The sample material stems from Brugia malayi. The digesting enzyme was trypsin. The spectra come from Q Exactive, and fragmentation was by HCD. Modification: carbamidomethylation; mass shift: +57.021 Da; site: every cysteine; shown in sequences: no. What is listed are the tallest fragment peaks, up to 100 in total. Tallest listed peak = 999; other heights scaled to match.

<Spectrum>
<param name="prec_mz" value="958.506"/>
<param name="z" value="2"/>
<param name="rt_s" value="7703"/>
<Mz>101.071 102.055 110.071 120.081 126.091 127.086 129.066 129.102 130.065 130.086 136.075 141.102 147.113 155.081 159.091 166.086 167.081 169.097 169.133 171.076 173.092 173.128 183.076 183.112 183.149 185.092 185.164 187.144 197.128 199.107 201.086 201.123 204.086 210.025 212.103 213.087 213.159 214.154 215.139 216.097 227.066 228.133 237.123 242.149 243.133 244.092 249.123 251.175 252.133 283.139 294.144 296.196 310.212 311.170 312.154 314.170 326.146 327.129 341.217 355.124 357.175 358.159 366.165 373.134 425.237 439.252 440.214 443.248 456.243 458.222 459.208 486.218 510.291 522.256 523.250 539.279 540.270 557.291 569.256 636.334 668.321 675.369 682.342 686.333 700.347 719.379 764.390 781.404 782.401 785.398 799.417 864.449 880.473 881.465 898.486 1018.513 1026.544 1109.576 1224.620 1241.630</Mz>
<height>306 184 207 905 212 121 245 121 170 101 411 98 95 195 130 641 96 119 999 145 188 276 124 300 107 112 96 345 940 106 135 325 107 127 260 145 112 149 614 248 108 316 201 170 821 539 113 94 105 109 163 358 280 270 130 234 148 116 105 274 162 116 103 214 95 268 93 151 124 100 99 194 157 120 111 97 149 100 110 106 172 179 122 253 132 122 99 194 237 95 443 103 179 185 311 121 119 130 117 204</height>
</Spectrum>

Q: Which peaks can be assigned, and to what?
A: 166.086 (y1), 237.123 (y2), 366.165 (y3), 675.369 (y6), 1018.513 (y9), 201.123 (b2), 443.248 (b4), 686.333 (b6), 799.417 (b7), 898.486 (b8), 1026.544 (b9), 1241.630 (b11), 183.112 (b2-H2O), 296.196 (b3-H2O), 425.237 (b4-H2O), 540.270 (b5-H2O), 668.321 (b6-H2O), 781.404 (b7-H2O), 880.473 (b8-H2O), 881.465 (b8-NH3), 1109.576 (b10-H2O), 173.128 (a2), 310.212 (internal PVL), 311.170 (internal NPV), 314.170 (internal LEA), 341.217 (internal QIV), 355.124 (internal EDQ-H2O), 357.175 (internal DQI), 358.159 (internal LED), 373.134 (internal EDQ), 439.252 (internal PVLE), 456.243 (internal DQIV), 459.208 (internal TLED), 486.218 (internal LEDQ), 510.291 (internal PVLEA), 101.071 (immonium Q), 102.055 (immonium E), 120.081 (immonium F)

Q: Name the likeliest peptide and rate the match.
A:
#1 VTLEDQIVQTNPVLEAF, 0.99